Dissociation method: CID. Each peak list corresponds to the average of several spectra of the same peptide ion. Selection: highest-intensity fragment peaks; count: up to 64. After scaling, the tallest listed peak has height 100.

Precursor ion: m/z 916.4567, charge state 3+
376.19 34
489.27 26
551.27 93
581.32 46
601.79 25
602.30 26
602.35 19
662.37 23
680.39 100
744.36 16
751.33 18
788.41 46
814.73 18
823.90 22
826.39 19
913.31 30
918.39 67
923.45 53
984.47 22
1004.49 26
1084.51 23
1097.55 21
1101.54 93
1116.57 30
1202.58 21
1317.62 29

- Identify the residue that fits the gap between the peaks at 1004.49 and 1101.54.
  The peaks are 97.05 apart, matching proline (P) with residue mass 97.05.

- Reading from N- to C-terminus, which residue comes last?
  Arginine (R).

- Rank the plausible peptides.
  {"ISSPPVVGSC(cam)LYGIDTPSEGELISNR": "99%"}

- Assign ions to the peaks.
  680.39: b7; 1101.54: y10; 551.27: y10²⁺; 788.41: y7; 581.32: b6; 376.19: y3; 1317.62: b13; 602.30: y11²⁺+i; 489.27: y4; 1004.49: y9; 601.79: y11²⁺; 1084.51: y10-NH3; 662.37: b7-H2O; 984.47: b10; 1202.58: y11; 1097.55: b11; 602.35: y5; 744.36: y14²⁺